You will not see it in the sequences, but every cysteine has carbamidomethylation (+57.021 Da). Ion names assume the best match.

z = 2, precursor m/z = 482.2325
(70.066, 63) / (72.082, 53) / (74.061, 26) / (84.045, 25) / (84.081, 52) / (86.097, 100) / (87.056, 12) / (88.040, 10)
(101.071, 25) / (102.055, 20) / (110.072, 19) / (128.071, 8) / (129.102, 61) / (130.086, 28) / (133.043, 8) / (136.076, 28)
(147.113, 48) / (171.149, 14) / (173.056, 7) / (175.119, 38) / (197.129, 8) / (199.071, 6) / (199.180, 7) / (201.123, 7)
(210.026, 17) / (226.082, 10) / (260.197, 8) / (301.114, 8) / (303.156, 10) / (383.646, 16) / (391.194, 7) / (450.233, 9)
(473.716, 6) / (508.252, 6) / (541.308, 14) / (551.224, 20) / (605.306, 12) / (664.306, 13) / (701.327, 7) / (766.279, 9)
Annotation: 147.113 y1 +K | 260.197 y2 +I | 129.102 y1-H2O | 130.086 y1-NH3 | 199.071 b2-CH4SO | 450.233 precursor-CH4SO^2 | 473.716 precursor-NH3^2 | 84.081 imm(K-NH3) | 86.097 imm(L/I) | 87.056 imm(N) | 88.040 imm(D)
Best hit: M(+15.99)DNNAAAIK (confidence 90%)
Calculated mass: 962.4491 Da | Matched intensity: 40% | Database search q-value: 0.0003 | From protein: Ubiquitin-protein ligase E3A (UBE3A, Q05086) | Position in protein: 63-71 | Observed mass: 962.450 Da

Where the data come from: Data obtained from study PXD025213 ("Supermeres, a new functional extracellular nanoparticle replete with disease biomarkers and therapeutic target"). Species sampled: Homo sapiens. Protein digestion was performed with trypsin. Fragmentation by HCD; spectra measured on Q Exactive Plus.